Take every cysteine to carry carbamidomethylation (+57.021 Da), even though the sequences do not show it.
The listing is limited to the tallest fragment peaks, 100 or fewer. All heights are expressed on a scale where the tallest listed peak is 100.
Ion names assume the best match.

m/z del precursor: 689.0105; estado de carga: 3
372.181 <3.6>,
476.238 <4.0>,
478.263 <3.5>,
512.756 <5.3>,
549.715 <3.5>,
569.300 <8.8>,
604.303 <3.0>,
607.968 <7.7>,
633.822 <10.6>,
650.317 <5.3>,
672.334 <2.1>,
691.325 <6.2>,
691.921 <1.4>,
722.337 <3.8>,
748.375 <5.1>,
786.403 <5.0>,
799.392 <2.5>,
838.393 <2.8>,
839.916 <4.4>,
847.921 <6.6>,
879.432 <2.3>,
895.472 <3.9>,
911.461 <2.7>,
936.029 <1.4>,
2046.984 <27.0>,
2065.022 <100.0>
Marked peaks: 476.238 is y4+; 604.303 is y5+ +Q; 895.472 is y7+ +KY; 512.756 is y8++ +E; 569.300 is y9++ +L; 633.822 is y10++ +E; 691.325 is y11++ +D; 911.461 is y15++; 607.968 is y15+++; 372.181 is b3+ +DKQ; 799.392 is b7+; 786.403 is b13-H2O++; 2065.022 is p+
Assignment: DKQQALDELEKYQTEAR
Posterior probability: 0.99
Mods: none; Elemental formula: C87H141N25O33; Calculated monoisotopic mass: 2064.0124 Da; Matched intensity: 70%; Backbone bonds with an ion: 9 of 16; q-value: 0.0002; Residues the ladder does not order: D1-K2, Q4-L6, K11-Y12, T14-R17

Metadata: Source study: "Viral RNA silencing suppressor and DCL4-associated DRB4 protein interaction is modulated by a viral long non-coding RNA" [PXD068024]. Species of origin: Nicotiana benthamiana. Protein cleavage by trypsin.